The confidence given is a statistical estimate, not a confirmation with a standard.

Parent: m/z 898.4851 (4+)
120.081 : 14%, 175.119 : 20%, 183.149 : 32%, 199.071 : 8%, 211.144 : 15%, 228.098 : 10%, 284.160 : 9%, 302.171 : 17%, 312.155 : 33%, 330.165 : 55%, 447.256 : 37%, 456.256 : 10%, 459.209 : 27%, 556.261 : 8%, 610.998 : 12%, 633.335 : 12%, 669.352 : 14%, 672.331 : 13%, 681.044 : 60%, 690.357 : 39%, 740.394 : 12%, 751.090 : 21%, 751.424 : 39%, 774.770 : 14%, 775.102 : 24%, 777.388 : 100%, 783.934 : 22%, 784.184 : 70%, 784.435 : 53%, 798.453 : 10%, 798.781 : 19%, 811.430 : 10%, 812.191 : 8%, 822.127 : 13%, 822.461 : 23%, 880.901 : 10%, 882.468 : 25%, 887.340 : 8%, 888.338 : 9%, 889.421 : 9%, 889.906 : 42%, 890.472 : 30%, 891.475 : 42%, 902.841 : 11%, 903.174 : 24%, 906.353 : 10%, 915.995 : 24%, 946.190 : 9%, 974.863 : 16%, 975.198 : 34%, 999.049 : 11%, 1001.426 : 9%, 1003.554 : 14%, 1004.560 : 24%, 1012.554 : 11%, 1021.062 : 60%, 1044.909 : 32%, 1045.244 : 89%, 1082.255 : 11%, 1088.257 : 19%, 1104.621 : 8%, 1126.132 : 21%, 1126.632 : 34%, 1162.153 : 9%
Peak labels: y1 (175.12), y9 (1104.62), y16²⁺ (916.00), y16³⁺ (611.00), y18²⁺ (1021.06), y18³⁺ (681.04), y20²⁺ (1126.13), y20³⁺ (751.09), y21³⁺ (774.77), y22³⁺ (798.45), y23³⁺ (822.13), y24³⁺ (902.84), y26³⁺ (974.86), y27³⁺ (1012.55), y28³⁺ (1044.91), b3 (330.17), b4 (459.21), b5 (556.26), b2-H2O (199.07), b3-H2O (312.16), a3 (302.17), int K[GG]AAA (456.26), int PISEK[GG] (669.35), int PISEK[GG]A (740.39), y20³⁺+i (751.42), y21³⁺+i (775.10), y22³⁺+i (798.78), y23³⁺+i (822.46), y24³⁺+i (903.17), y26³⁺+i (975.20), y28³⁺+i (1045.24), y20²⁺+i (1126.63)
Possible sequences:
1) [Acetyl]-SSIEPISEK[GG]AAAPIPLPTSSRPTPTTYTPLRR [90%]
Modifications: acetylation on the N-terminus and a diglycine remnant of ubiquitin on K9; Molecular formula: C158H260N44O51; Theoretical neutral mass: 3589.9104 Da; Explained intensity: 52%; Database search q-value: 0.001; Taxon: Phaffia rhodozyma; Precursor neutral mass: 3589.911 Da; Residues whose order the peaks leave open: S1-I3, S7-E8, P13-I14, P15-L16, P17-T23, P24-R31

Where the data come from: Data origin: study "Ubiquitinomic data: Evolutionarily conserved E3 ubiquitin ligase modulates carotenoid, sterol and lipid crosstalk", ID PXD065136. The sample was sourced from Phaffia rhodozyma. Conditions of this sample: strain: CBS 6938; material: cells; time: 12 h culture; extract: K-ε-GG ubiquitin remnant peptide enrichment. The protease here was trypsin. The peptide ions were fragmented by HCD; the mass spectrometer was Q Exactive HF-X.